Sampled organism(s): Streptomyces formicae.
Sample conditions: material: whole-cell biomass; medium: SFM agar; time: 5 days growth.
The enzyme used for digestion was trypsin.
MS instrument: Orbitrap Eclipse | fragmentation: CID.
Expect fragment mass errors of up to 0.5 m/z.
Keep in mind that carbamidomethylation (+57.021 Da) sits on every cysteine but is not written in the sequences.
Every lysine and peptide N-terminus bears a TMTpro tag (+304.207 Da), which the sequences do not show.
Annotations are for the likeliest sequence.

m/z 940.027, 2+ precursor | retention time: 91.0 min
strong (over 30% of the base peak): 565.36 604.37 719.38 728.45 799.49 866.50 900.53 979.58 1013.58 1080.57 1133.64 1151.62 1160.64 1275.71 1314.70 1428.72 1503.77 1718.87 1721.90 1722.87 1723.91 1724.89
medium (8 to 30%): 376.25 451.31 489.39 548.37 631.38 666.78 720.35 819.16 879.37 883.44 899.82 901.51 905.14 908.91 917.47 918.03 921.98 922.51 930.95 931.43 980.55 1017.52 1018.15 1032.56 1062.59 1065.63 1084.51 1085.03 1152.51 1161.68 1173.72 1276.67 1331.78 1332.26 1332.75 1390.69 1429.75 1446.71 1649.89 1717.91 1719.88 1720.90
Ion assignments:
ion	m/z
y1	451.31
y2	565.36
y3	728.45
y4	799.49
y5	900.53
y6	1013.58
y7	1160.64
y8	1275.71
y9	1390.69
y10	1503.77
b1	376.25
b2	489.39
b3	604.37
b4	719.38
b5	866.50
b6	979.58
b7	1080.57
b8	1151.62
b9	1314.70
b10	1428.72
y2-NH3	548.37
y5-NH3	883.44
b7-H2O	1062.59
b8-H2O	1133.64
prec-H2O(2+)	930.95
b4 iso1	720.35
y5 iso1	901.51
b6 iso1	980.55
b8 iso1	1152.51
y7 iso1	1161.68
y8 iso1	1276.67
b10 iso1	1429.75
Candidates:
1. ALDDFLTAYNK: 0.99
Monoisotopic mass: 1878.0384 Da
Explained intensity: 64%
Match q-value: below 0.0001
Precursor neutral mass: 1878.039 Da
Order not shown by the fragments: none